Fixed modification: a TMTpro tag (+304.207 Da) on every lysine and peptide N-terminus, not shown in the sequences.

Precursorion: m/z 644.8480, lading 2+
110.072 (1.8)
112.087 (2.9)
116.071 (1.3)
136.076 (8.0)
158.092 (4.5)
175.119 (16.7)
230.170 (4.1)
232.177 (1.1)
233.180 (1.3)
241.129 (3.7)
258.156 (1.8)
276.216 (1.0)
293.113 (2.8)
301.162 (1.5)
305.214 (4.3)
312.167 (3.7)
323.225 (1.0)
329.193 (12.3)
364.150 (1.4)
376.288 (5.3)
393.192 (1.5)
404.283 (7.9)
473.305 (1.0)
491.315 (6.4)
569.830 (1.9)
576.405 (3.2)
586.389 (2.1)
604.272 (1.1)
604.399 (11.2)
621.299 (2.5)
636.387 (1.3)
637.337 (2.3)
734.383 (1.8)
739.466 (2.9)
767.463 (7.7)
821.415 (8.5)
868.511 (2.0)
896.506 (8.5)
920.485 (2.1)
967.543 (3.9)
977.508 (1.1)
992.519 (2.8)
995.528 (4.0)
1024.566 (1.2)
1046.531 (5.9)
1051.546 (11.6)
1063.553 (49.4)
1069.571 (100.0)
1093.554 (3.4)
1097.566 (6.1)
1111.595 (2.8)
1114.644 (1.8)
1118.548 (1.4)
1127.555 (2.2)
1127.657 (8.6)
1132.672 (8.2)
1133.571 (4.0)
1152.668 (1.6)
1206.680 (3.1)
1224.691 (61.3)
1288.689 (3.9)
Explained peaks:
m/z 112.087: imm. R-NH3
m/z 136.076: imm. Y
m/z 158.092: y1-NH3
m/z 175.119: y1
m/z 258.156: y2-CH4SO
m/z 305.214: tag ion
m/z 329.193: y3-CH4SO
m/z 376.288: a1
m/z 393.192: y3
m/z 404.283: b1
m/z 473.305: b2-H2O
m/z 491.315: b2
m/z 576.405: a3
m/z 586.389: b3-H2O
m/z 604.399: b3
m/z 621.299: y5-CH4SO
m/z 734.383: y6-CH4SO
m/z 739.466: a4
m/z 767.463: b4
m/z 821.415: y7-CH4SO
m/z 868.511: a5
m/z 896.506: b5
m/z 967.543: b6
m/z 1288.689: p
Sequences that fit:
  VSIYEAM[Oxidation]R (prob. 99%)
Formula: C50[13C]7H94N12[15N]2O17S
Mass error: -0.2 ppm
Protein match: Plectin (PLEC, Q15149)
Organism: Homo sapiens

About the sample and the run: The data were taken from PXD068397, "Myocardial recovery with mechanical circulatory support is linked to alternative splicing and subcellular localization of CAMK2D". Sample origin: Homo sapiens. Protein digestion was performed with trypsin. Acquired on Q Exactive HF-X. Multiply charged fragments may be listed at their singly charged m/z, since the data were charge-deconvoluted.